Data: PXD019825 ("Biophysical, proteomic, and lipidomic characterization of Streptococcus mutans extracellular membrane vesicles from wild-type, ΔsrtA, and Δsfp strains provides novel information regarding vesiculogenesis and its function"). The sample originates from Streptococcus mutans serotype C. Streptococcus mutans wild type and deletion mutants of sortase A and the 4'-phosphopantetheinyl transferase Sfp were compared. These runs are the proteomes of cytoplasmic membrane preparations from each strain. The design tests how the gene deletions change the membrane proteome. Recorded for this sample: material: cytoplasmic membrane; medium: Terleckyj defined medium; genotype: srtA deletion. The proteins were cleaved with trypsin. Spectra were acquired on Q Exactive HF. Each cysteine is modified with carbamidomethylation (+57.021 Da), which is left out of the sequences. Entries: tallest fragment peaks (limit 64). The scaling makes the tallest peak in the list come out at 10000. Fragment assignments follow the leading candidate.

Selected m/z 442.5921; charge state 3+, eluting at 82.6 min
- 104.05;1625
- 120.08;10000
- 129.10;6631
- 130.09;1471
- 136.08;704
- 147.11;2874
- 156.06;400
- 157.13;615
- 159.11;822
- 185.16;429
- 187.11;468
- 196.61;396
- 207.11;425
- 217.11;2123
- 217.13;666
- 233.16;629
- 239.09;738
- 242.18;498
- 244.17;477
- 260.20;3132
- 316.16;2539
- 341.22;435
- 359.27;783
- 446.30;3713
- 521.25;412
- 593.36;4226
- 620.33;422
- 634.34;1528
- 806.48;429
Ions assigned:
imm F	120.08
y1-H2O+	129.10
y5+	593.36
y4+	446.30
y2+	260.20
y1+	147.11
imm M	104.05
b6+	634.34
y1-NH3+	130.09
SV-CO internal	159.11
y3+	359.27
y2-H2O+	242.18
SV internal	187.11
y8+	806.48
Matches:
1. MKFIGGVFSVLK, probability 0.99
Elemental formula: C64H104N14O14S | Monoisotopic mass: 1324.7577 Da | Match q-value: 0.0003